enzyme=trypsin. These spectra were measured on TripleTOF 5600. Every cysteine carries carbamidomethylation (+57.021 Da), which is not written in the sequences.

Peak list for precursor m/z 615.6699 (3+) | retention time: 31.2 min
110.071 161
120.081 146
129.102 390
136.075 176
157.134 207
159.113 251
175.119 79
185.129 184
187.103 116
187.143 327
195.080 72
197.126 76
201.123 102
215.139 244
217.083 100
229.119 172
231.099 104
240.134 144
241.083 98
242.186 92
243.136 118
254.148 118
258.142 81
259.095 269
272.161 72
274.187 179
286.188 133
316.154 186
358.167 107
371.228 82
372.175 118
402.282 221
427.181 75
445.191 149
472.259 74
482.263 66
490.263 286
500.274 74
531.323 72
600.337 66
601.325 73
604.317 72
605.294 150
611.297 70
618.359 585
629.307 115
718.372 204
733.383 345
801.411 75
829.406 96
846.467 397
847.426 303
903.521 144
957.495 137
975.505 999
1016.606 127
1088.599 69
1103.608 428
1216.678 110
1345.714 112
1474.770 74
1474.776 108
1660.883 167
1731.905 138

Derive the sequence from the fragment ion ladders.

Precursor (3+) at m/z 615.6699: neutral mass 1843.988 Da.

From a start of water plus a proton (19.018), the y ions read from the C-terminal end:
y ion 402.282: +383.264 = a gap, not read here
y ion 531.323: +129.041 = E
y ion 618.359: +87.036 = S
y ion 733.383: +115.024 = D
y ion 846.467: +113.084 = L/I
y ion 975.505: +129.038 = E
y ion 1103.608: +128.103 = K
y ion 1216.678: +113.070 = L/I
y ion 1345.714: +129.036 = E
y ion 1474.776: +129.062 = E
y ion 1660.883: +186.107 = perhaps S + V (order unknown)
y ion 1731.905: +71.022 = A
Last y ion to MH+: 113.09 = L/I

b series, N-terminal end first, starting from the mass of a proton (1.007):
b2 185.129: +184.122 = perhaps A + L/I (order unknown)
b3 272.161: +87.032 = S
b4 371.228: +99.067 = V
b5 500.274: +129.046 = E
b6 629.307: +129.033 = E

Partial sequence: LASVEELKELDSE[gap 383.264]. Leu and Ile weigh the same, so both are written L.

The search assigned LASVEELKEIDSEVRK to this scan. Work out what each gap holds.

VRK weighs 383.264, for the gap of 383.264.
Peptide mass: 1843.989 Da (calculated).

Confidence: 0.99
Peak annotations: y8 at 975.505, y5 at 618.359, y9 at 1103.608, y7 at 846.467, y1-H2O at 129.102, y6 at 733.383, internal EL-CO at 215.139, y3 at 402.282, a2 at 157.134, b2 at 185.129, internal VE at 229.119, y14 at 1660.883, internal SVEE at 445.191, y15 at 1731.905, y8-H2O at 957.495, y2-NH3 at 286.188, internal EEL at 372.175, b3-H2O at 254.148, internal EL at 243.136, b6 at 629.307, y11 at 1345.714, y10 at 1216.678, y12 at 1474.776, internal VE-CO at 201.123, internal SE at 217.083, internal LK at 242.186, b4 at 371.228, b5 at 500.274, y5-NH3 at 601.325, b3 at 272.161, y4 at 531.323, b6-H2O at 611.297, b5-H2O at 482.263, y5-H2O at 600.337